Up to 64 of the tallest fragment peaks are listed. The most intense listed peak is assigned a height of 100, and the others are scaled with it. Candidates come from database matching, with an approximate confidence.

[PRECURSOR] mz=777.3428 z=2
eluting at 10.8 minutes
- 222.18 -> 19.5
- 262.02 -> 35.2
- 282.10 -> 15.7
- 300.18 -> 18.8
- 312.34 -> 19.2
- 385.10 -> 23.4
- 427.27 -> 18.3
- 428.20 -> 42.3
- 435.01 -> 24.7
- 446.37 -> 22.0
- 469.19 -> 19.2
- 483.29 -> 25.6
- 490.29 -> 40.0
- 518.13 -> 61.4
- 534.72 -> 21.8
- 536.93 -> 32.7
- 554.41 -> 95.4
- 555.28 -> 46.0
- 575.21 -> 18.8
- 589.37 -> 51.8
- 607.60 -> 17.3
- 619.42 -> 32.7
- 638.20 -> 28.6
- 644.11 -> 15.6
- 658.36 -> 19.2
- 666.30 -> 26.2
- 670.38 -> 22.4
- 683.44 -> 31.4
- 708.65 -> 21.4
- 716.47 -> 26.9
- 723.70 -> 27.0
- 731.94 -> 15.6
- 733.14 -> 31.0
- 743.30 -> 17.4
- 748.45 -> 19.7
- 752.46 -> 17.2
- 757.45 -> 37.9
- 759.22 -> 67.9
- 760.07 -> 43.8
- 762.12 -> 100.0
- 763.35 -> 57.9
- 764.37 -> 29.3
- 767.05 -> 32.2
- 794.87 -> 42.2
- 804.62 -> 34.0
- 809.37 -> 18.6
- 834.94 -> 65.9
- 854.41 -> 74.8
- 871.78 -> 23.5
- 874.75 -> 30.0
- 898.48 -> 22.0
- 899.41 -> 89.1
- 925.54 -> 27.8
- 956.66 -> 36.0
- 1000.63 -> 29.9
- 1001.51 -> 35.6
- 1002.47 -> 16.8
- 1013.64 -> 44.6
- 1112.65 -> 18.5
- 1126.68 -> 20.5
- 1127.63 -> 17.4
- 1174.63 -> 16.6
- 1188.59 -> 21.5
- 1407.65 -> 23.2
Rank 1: DPSQIDTNEPYM(+15.99)K - very strong
Formula: C65H100N16O26S | Calculated monoisotopic mass: 1552.6715 Da | Intensity explained: 22% | Bond coverage: 8 of 12 | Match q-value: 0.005 | Stretches of unproven order: D1-S3, P10-M12
Annotation:
b_3+	300.18
b_4+	428.20
y_4+	554.41
y_4+ iso1	555.28
y_5-NH3+	666.30
y_5+	683.44
b_7+	757.45
y_7+	898.48
b_9+	1000.63
y_8+	1013.64
y_9+	1126.68
y_9+ iso1	1127.63
b_12+	1407.65

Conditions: Digestion enzyme: trypsin. Analysis was carried out on LTQ Orbitrap Elite. The fragment scans are low resolution (about ±0.5 m/z).